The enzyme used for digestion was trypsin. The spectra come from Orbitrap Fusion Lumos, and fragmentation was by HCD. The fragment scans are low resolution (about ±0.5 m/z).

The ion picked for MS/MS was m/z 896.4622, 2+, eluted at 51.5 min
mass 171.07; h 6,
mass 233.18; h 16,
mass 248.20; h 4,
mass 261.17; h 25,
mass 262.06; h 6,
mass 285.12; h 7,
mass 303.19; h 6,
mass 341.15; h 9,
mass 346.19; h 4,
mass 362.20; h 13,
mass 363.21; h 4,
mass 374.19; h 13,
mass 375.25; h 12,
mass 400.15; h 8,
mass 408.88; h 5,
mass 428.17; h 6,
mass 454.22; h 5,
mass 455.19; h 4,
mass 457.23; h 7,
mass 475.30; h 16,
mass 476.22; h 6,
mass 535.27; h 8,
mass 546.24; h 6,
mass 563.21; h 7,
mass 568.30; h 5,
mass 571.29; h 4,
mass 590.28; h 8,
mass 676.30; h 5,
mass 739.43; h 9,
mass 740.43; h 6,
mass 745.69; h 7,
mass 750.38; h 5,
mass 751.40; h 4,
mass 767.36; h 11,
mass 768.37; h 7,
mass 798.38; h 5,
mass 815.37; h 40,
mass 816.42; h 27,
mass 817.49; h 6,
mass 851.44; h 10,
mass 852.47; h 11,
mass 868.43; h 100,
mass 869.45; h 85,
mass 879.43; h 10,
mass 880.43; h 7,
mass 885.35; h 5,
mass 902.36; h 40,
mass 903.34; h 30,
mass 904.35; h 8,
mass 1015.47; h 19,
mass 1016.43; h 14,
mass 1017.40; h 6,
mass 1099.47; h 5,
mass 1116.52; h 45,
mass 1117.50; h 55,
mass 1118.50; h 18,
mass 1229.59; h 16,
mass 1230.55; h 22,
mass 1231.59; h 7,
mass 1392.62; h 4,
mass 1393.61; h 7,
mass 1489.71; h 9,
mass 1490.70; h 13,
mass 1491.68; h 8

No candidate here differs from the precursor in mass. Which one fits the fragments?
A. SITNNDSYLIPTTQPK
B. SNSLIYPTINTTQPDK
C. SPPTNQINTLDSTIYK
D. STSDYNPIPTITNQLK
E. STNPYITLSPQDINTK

Option E: STNPYITLSPQDINTK. Matched b and y ions per candidate: 3 for A, 3 for B, 1 for C, 3 for D and 17 for E.

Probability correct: 99%
Peak labels:
ion	m/z
y10+	1116.52
y8+	902.36
y7+	815.37
y7+ isotope	816.42
y9+	1015.47
y11+	1229.59
y4+	475.30
y9+ isotope	1016.43
y3+	362.20
y13+	1489.71
b4+	400.15
y5+	590.28
a5+	535.27
y4-H2O+	457.23
b5+	563.21
b3-H2O+	285.12
y4+ isotope	476.22
b5-NH3+	546.24
b2-H2O+	171.07
b3+	303.19
b6+	676.30
y10-NH3+	1099.47
y7-NH3+	798.38
y8-NH3+	885.35
y3+ isotope	363.21
y2+	248.20
y12+	1392.62